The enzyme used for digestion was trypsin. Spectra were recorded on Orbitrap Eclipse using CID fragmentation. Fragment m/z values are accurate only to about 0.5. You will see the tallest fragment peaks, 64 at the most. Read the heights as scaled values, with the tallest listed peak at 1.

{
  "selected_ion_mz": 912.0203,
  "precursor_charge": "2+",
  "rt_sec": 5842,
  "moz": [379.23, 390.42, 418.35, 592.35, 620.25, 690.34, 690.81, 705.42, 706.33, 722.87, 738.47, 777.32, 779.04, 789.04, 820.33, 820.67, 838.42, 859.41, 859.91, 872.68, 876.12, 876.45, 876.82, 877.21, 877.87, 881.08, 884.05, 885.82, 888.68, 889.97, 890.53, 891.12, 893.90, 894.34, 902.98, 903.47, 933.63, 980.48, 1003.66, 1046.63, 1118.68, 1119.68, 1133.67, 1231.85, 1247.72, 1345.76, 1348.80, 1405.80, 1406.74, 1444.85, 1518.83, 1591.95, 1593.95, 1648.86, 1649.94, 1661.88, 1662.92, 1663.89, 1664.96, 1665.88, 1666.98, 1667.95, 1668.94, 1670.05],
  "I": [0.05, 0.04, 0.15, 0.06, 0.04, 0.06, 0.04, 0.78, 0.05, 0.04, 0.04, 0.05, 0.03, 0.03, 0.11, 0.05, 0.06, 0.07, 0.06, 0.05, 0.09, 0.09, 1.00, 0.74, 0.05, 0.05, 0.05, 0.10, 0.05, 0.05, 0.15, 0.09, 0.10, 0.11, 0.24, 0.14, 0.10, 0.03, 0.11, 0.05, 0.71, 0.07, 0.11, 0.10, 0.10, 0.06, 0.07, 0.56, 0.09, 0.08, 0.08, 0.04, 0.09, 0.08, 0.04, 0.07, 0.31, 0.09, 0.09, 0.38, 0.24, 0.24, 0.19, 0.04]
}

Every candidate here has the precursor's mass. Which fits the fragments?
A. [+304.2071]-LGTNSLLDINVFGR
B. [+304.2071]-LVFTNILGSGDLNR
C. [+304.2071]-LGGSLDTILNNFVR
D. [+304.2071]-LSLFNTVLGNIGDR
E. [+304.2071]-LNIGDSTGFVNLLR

[+304.2071]-LGTNSLLDINVFGR, choice A.

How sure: secure, 99%
Annotation: 379.23: y3, 390.42: a1, 418.35: b1, 592.35: y5, 690.34: b4, 705.42: y6, 706.33: y6 M+1, 820.33: y7, 872.68: b6-H2O, 890.53: b6, 902.98: precursor-H2O^2, 933.63: y8, 1003.66: b7, 1046.63: y9, 1118.68: b8, 1119.68: b8 M+1, 1133.67: y10, 1231.85: b9, 1247.72: y11, 1345.76: b10, 1348.80: y12, 1405.80: y13, 1406.74: y13 M+1, 1444.85: b11, 1591.95: b12, 1648.86: b13, 1649.94: b13 M+1